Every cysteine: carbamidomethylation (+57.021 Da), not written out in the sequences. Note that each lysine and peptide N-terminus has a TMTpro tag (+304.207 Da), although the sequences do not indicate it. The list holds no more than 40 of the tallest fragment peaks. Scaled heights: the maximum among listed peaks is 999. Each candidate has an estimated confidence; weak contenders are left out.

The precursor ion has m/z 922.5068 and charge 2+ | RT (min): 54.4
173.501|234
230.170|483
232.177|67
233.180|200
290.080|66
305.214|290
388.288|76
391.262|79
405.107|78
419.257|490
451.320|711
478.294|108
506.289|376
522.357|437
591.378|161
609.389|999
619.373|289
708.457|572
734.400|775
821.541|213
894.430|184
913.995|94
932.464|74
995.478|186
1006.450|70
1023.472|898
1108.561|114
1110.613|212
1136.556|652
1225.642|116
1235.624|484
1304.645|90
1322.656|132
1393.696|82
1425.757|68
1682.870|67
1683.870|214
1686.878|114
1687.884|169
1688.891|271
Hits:
* NSLDCEIVSAK, 0.99
Formula: C66[13C]14H136N16[15N]4O26S
Theoretical neutral mass: 1843.0006 Da
Share of listed intensity explained: 82%
Bonds covered: 10 of 10
Protein match: Adenylyl cyclase-associated protein 1 (Cap1, Q08163)
Protein positions: 422-432
Fragment ions:
- 290.08: int CE
- 305.21: intact tag
- 391.26: a1+
- 405.11: int DCE
- 419.26: b1+
- 451.32: y1+
- 478.29: a2+
- 506.29: b2+
- 522.36: y2+
- 591.38: a3+
- 609.39: y3+
- 619.37: b3+
- 708.46: y4+
- 734.40: b4+
- 821.54: y5+
- 894.43: b5+
- 914.00: precursor-NH3++
- 995.48: a6+
- 1006.45: b6-NH3+
- 1023.47: b6+
- 1108.56: a7+
- 1110.61: y7+
- 1136.56: b7+
- 1225.64: y8+
- 1235.62: b8+
- 1304.65: b9-H2O+
- 1322.66: b9+
- 1393.70: b10+
- 1425.76: y10+

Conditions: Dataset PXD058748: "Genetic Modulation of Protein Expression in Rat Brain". Sample origin: Rattus norvegicus. Experimental condition: material: whole brain. The digesting enzyme was trypsin. How were the spectra acquired? On Orbitrap Fusion, using HCD.